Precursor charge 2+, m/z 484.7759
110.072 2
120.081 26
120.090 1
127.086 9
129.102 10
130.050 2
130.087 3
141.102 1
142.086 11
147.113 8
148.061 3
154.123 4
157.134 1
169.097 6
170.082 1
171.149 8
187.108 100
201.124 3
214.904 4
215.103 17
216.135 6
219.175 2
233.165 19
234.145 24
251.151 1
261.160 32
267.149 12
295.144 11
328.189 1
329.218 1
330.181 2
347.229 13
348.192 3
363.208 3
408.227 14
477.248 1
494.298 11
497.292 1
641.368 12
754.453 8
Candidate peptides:
1) DVLFFLSK, 0.99
Modifications: none | Chemical formula: C48H73N9O12 | Calculated mass: 967.5379 Da | Explained intensity: 84% | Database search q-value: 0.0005 | Taxon: Mus musculus
Ions assigned:
110.072 2 none
120.081 26 imm. F
120.090 1 none
127.086 9 none
129.102 10 y1-H2O
130.050 2 none
130.087 3 y1-NH3
141.102 1 none
142.086 11 none
147.113 8 y1
148.061 3 none
154.123 4 none
157.134 1 none
169.097 6 none
170.082 1 none
171.149 8 none
187.108 100 a2
201.124 3 int. LS
214.904 4 none
215.103 17 b2
216.135 6 y2-H2O
219.175 2 none
233.165 19 int. LF-CO
234.145 24 y2
251.151 1 none
261.160 32 int. LF
267.149 12 int. FF-CO
295.144 11 int. FF
328.189 1 b3
329.218 1 y3-H2O
330.181 2 int. FLS-H2O
347.229 13 y3
348.192 3 int. FLS
363.208 3 none
408.227 14 int. LFF
477.248 1 none
494.298 11 y4
497.292 1 none
641.368 12 y5
754.453 8 y6

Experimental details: organism=Mus musculus. The digestion used trypsin. Instrument | Q Exactive HF.